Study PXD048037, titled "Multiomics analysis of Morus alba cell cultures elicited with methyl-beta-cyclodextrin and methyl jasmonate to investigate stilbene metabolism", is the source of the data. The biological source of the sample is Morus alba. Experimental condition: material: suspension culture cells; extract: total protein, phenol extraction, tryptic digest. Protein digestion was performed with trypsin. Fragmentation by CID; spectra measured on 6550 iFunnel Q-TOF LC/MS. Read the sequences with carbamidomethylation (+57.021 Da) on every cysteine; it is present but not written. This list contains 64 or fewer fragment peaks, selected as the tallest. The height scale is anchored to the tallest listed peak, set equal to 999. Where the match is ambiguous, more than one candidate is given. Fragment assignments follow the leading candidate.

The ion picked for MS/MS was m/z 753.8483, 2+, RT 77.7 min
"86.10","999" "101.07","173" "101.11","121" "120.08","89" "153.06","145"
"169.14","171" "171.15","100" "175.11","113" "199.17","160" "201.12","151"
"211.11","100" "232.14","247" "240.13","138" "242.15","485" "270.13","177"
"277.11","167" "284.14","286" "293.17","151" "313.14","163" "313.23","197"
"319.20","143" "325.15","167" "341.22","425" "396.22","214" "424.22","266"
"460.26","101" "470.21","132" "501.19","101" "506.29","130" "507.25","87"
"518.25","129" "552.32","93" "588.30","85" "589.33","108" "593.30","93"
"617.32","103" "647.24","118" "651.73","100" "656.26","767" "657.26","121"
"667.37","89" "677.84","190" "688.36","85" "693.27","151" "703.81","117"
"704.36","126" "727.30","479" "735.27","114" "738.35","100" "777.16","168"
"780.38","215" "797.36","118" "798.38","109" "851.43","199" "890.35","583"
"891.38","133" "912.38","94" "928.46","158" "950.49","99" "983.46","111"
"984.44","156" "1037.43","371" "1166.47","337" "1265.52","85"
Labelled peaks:
656.26  y5
727.30  y6 +A
890.35  y7 +Y
1037.43  y8 +F
1166.47  y9 +E
1265.52  y10 +V
242.15  b3 +GAL
341.22  b4 +V
617.32  b6 +EF
780.38  b7 +Y
851.43  b8 +A
101.07  a2
589.33  a6
284.14  int. PW
501.19  int. PWCG
86.10  immonium L/I
120.08  immonium F
Possible peptides:
  GALVEFYAPWCGH 0.99
PTMs: only the fixed ones
Elemental formula: C71H95N17O18S
Calculated mass: 1505.6762 Da
Bond coverage: 6 of 12
Specificity: one end was not made by the enzyme